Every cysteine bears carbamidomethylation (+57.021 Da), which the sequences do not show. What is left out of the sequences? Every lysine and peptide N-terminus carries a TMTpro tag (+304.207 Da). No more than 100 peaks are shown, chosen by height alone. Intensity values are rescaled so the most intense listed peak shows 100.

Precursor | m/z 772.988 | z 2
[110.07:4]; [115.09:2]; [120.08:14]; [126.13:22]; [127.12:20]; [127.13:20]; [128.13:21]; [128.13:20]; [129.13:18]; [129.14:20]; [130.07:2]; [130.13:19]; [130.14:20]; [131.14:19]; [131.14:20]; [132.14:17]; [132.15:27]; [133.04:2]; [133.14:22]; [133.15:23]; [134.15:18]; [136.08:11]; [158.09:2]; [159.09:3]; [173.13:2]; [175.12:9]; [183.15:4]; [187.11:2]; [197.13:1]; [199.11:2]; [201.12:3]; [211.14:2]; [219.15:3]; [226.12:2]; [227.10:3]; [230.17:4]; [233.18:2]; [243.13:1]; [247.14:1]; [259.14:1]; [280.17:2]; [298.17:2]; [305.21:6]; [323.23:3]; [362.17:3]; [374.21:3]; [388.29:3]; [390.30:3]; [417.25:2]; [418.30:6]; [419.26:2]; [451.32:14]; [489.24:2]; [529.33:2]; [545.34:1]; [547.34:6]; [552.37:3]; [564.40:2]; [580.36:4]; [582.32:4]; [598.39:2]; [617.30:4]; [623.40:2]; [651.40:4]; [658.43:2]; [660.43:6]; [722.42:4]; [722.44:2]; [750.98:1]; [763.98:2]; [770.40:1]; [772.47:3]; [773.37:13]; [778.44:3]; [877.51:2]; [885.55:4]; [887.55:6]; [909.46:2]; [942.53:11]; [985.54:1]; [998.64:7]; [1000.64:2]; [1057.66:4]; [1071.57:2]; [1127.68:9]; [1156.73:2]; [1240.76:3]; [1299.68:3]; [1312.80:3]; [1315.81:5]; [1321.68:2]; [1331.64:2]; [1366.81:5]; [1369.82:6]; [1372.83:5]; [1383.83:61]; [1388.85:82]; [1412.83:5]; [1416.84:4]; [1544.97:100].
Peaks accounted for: 126.13: tag reporter, 127.12: tag reporter, 127.13: tag reporter, 128.13: tag reporter, 128.13: tag reporter, 129.13: tag reporter, 129.14: tag reporter, 130.13: tag reporter, 130.14: tag reporter, 131.14: tag reporter, 131.14: tag reporter, 132.14: tag reporter, 132.15: tag reporter, 133.14: tag reporter, 133.15: tag reporter, 134.15: tag reporter, 158.09: y1-NH3, 175.12: y1, 259.14: y2-NH3, 305.21: whole tag, 390.30: a1, 418.30: b1, 529.33: b2-H2O, 545.34: y5, 547.34: b2, 658.43: y6, 660.43: b3, 763.98: parent-H2O^2, 885.55: y8, 887.55: b5, 998.64: y9, 1000.64: b6, 1057.66: b7, 1127.68: y10, 1156.73: b8, 1544.97: parent
Putative peptide: LEILNLGVLTR
Confidence: very likely
Calculated mass: 1543.9622 Da
Intensity explained: 58%
Bonds covered: 8 of 10
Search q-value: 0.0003
Protein's organism: Rattus norvegicus

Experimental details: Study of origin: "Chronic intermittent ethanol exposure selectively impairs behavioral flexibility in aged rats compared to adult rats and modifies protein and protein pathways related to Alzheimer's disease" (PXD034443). In terms of species, the sample is from Rattus norvegicus. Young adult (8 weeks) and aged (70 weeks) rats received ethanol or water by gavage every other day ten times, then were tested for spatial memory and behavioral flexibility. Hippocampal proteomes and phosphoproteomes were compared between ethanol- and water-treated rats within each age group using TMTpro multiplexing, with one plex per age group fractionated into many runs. Conditions of this sample: material: hippocampus; time: young adult (8 weeks old at start); tmt mix: ethanol gavage and water gavage rats; fraction: 21. Proteins were subjected to digestion with trypsin. Spectra were acquired on Q Exactive HF.